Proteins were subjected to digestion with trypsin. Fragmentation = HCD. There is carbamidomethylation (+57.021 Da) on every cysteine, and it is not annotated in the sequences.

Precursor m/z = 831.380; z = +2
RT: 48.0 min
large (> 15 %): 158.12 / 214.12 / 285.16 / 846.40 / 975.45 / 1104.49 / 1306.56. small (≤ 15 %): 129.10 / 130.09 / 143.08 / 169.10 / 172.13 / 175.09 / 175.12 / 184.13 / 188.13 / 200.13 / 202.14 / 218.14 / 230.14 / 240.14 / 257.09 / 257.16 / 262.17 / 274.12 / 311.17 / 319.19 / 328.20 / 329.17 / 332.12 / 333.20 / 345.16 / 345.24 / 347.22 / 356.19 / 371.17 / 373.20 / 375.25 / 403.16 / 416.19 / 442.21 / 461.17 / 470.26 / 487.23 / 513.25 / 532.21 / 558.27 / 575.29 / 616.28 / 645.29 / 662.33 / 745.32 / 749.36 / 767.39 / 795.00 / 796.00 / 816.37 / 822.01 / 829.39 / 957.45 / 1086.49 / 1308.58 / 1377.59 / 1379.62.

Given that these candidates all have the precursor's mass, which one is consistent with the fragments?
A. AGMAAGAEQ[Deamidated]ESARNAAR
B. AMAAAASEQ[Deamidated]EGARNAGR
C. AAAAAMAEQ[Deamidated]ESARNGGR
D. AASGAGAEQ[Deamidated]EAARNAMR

C: AAAAAMAEQ[Deamidated]ESARNGGR.

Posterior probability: 85%
Other contenders: AAAAAMAEQESARN[Deamidated]GGR 5%
Matched peaks, assuming the first: 143.08: b2, 175.12: y1, 214.12: b3, 257.16: a4, 274.12: internal AAM, 285.16: b4, 328.20: a5, 345.16: internal AAAM, 356.19: b5, 403.16: internal AMAE, 461.17: internal MAEQ[Deamidated], 487.23: b6, 558.27: b7, 645.29: y12-NH3++, 816.37: b9, 829.39: y8-NH3, 846.40: y8, 957.45: y9-H2O, 975.45: y9, 1086.49: y10-H2O, 1104.49: y10, 1306.56: y12, 1377.59: y13